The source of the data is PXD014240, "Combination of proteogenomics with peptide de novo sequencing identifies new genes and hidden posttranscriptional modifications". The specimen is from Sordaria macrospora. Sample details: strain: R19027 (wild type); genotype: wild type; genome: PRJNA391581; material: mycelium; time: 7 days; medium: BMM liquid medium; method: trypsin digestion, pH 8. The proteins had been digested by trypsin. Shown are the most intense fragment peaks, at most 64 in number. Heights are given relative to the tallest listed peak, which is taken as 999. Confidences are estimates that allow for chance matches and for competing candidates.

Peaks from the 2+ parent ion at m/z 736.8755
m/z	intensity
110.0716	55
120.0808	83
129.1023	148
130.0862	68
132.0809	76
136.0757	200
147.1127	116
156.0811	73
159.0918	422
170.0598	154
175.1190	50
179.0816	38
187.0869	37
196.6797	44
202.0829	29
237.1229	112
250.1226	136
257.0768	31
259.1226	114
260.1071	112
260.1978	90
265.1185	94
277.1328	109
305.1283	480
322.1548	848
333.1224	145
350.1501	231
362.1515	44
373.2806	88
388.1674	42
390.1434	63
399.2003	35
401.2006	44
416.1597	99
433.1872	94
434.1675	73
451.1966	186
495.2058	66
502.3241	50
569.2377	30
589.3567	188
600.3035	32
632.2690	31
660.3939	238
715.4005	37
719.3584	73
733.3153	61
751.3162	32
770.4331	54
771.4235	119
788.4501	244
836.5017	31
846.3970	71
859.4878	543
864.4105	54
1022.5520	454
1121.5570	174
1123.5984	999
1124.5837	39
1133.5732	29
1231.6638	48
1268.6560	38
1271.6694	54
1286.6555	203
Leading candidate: WYTYAQASELLK
Certainty: 99%
PTMs: none
Elemental formula: C70H101N15O20
Calculated mass: 1471.7347 Da
Precursor error: +1.2 ppm
Bonds covered: 11 of 11
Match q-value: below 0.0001
Source protein: Nudix hydrolase domain-containing protein (SMACR_02487, A0A8S8ZLI0)
Residues: 137-148
Fragment annotation:
110.0716	55	unknown
120.0808	83	unknown
129.1023	148	y1-H2O
130.0862	68	y1-NH3
132.0809	76	unknown
136.0757	200	imm. Y
147.1127	116	y1
156.0811	73	unknown
159.0918	422	imm. W
170.0598	154	unknown
175.1190	50	unknown
179.0816	38	unknown
187.0869	37	unknown
196.6797	44	unknown
202.0829	29	unknown
237.1229	112	internal YT-CO
250.1226	136	unknown
257.0768	31	unknown
259.1226	114	unknown
260.1071	112	unknown
260.1978	90	y2
265.1185	94	internal YT
277.1328	109	unknown
305.1283	480	unknown
322.1548	848	a2
333.1224	145	unknown
350.1501	231	b2
362.1515	44	unknown
373.2806	88	y3
388.1674	42	unknown
390.1434	63	unknown
399.2003	35	unknown
401.2006	44	internal ASEL
416.1597	99	unknown
433.1872	94	b3-H2O
434.1675	73	unknown
451.1966	186	b3
495.2058	66	unknown
502.3241	50	y4
569.2377	30	unknown
589.3567	188	y5
600.3035	32	unknown
632.2690	31	unknown
660.3939	238	y6
715.4005	37	unknown
719.3584	73	unknown
733.3153	61	unknown
751.3162	32	unknown
770.4331	54	y7-H2O
771.4235	119	y7-NH3
788.4501	244	y7
836.5017	31	unknown
846.3970	71	unknown
859.4878	543	y8
864.4105	54	unknown
1022.5520	454	y9
1121.5570	174	unknown
1123.5984	999	y10
1124.5837	39	unknown
1133.5732	29	unknown
1231.6638	48	unknown
1268.6560	38	y11-H2O
1271.6694	54	unknown
1286.6555	203	y11